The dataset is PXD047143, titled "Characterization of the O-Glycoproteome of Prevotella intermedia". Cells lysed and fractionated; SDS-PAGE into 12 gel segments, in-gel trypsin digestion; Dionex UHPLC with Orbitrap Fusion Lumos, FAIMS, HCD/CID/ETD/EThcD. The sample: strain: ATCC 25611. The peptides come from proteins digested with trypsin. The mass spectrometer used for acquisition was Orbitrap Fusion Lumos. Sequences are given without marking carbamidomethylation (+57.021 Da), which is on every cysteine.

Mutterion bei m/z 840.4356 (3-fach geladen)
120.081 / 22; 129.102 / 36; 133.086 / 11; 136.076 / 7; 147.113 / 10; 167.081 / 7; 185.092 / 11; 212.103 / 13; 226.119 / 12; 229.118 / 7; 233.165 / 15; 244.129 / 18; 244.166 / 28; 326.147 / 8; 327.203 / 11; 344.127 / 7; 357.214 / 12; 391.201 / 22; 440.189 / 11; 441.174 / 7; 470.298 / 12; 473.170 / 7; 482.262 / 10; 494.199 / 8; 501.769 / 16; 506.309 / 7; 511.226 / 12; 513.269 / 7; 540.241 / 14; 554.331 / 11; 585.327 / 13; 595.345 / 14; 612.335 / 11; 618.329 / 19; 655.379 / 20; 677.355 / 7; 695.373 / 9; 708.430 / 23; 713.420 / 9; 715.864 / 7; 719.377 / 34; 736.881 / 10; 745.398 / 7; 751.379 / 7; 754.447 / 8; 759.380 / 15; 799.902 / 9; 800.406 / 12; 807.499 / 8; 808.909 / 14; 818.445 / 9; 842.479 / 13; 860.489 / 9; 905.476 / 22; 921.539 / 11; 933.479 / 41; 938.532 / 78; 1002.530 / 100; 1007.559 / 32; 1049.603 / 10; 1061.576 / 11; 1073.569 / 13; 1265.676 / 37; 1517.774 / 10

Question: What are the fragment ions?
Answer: {"y1 +K": 147.113, "y2 +P": 244.166, "y3 +M[+15.9949]": 391.201, "y6 +GAV": 618.329, "y7 +T": 719.377, "y8 +V": 818.445, "y9 +S": 905.476, "y10 +P": 1002.530, "y10^2": 501.769, "y11 +A": 1073.569, "b2 +KD": 244.129, "b3 +L": 357.214, "b4 +I": 470.298, "b5 +D": 585.327, "b6 +K": 713.420, "b7 +F": 860.489, "b8 +F": 1007.559, "b13": 1517.774, "y1-H2O": 129.102, "y3-CH4SO": 327.203, "y6-CH4SO": 554.331, "y7-CH4SO": 655.379, "y8-CH4SO": 754.447, "y10-CH4SO": 938.532, "b2-H2O": 226.119, "b7-H2O": 842.479, "int PS-H2O": 167.081, "int PS": 185.092, "int PN": 212.103, "int DL": 229.118, "int PNN": 326.147, "int PNNN": 440.189, "int PNNNA": 511.226, "int PSVTGA": 513.269, "immonium F": 120.081}

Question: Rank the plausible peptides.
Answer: {"KDLIDKFFPNNNAPSVTGAVM[+15.9949]PK": 0.99}

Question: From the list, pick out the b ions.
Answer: b2, b3, b4, b5, b6, b7, b8 and b13.

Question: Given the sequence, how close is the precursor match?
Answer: Compared with the calculated m/z (840.4369), the error amounts to -1.6 ppm.

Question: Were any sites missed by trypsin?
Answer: Yes; the enzyme missed 2, after K1 and K6.

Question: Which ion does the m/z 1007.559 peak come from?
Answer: The m/z 1007.559 peak is b8, meaning the first 8 residues (KDLIDKFF), charge 1+.